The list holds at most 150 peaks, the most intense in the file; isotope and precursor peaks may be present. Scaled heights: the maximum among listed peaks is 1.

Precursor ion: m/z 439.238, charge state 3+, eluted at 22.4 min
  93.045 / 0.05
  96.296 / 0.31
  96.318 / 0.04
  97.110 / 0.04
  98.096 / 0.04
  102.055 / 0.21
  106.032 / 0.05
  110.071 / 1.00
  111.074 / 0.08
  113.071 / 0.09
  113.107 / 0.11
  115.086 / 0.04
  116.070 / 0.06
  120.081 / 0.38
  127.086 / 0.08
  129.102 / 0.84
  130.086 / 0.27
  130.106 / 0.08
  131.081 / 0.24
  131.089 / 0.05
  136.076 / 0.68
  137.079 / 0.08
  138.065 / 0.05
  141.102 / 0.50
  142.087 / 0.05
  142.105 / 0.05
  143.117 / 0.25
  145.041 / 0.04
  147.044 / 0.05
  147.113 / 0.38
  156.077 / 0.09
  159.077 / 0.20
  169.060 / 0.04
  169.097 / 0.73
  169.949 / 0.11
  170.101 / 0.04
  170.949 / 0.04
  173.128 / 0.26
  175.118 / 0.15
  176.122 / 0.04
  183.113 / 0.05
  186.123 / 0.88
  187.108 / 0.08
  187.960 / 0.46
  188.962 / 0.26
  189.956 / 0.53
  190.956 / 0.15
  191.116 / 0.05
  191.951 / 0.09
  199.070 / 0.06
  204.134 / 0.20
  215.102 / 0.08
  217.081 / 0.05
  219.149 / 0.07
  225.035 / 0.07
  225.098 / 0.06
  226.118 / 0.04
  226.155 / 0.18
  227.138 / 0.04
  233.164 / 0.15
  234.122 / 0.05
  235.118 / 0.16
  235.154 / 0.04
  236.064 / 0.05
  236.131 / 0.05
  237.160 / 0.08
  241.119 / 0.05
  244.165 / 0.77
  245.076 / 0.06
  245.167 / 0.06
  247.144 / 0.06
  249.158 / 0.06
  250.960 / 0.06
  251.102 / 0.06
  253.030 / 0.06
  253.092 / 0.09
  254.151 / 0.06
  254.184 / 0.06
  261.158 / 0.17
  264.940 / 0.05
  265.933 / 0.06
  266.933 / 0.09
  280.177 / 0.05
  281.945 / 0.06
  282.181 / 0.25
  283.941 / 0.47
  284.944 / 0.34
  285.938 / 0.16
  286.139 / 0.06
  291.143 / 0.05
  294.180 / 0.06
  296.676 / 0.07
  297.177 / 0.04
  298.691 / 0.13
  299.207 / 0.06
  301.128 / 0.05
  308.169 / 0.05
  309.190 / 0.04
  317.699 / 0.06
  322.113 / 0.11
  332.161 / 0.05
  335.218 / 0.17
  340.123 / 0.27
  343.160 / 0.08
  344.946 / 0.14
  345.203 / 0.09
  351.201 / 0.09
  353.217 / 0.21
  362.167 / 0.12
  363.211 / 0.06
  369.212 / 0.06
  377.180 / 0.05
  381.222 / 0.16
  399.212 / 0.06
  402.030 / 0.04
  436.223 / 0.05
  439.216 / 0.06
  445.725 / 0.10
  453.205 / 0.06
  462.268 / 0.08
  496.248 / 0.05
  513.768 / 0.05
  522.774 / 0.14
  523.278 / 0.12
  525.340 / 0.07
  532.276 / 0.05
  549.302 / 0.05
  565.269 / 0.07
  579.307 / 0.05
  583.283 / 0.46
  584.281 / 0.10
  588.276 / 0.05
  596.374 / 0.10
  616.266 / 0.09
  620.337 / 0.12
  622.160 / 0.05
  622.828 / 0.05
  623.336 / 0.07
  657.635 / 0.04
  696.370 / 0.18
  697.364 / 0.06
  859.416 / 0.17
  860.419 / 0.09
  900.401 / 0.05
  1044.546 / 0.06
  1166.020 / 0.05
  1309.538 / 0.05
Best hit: ASLK(cam)YLSDHPK
Assignment confidence: 75%
Other possibilities: something else [25%]
Precursor neutral mass: 1314.692 Da
What each peak is:
* 110.07 = imm H
* 111.07 = imm H iso1
* 129.10 = y(1)-H2O
* 130.09 = y(1)-NH3
* 130.11 = y(1)-H2O iso1
* 131.08 = a(2)
* 131.09 = y(1)-NH3 iso1
* 136.08 = imm Y
* 137.08 = imm Y iso1
* 147.11 = y(1)
* 159.08 = b(2)
* 191.12 = y(3)^2+
* 226.16 = y(2)-H2O
* 227.14 = y(2)-NH3
* 244.17 = y(2)
* 245.17 = y(2) iso1
* 254.15 = b(3)-H2O
* 322.11 = int. SDH-H2O
* 340.12 = int. SDH
* 363.21 = y(3)-H2O
* 381.22 = y(3)
* 453.21 = int. LSDH
* 462.27 = int. LK(cam)Y
* 496.25 = y(4)
* 513.77 = y(8)-H2O^2+
* 522.77 = y(8)^2+
* 523.28 = y(8)^2+ iso1
* 549.30 = int. SLK(cam)Y
* 565.27 = y(5)-H2O
* 583.28 = y(5)
* 584.28 = y(5) iso1
* 620.34 = b(5)
* 622.83 = y(10)^2+
* 623.34 = y(10)^2+ iso1
* 696.37 = y(6)
* 1044.55 = y(8)

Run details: The specimen is from Escherichia coli. The proteins were cleaved with trypsin. Fragmentation was carried out by HCD, with Q Exactive as the instrument.